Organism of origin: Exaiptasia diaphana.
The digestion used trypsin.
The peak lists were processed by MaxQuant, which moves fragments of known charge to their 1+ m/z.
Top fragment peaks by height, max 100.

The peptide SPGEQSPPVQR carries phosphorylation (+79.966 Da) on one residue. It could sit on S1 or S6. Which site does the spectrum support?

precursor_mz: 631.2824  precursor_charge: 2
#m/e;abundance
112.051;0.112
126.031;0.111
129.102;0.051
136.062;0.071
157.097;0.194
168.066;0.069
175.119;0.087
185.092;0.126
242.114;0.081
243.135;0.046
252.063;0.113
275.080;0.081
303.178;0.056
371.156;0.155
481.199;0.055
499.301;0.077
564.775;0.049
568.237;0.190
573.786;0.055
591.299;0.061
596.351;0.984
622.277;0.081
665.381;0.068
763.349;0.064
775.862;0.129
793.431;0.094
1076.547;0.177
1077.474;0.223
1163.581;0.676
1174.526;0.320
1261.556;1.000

The modification is assigned to S6: SPGEQS[Phospho]PPVQR. b4 at 371.156, y9 at 1077.474 and y10 at 1174.526 will fit S6 but will not fit S1.

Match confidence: 0.99
Identified fragments: parent 1261.56, y5 596.35, y10 1174.53, y9 1077.47, a2 157.10, b6-H3PO4 568.24, y10-H3PO4 1076.55, b4 371.16, b2 185.09, y7-H3PO4 793.43, y1 175.12, parent-H2O^2+ 622.28, b3 242.11, y4 499.30, y6 763.35, y2 303.18, b5-H2O 481.20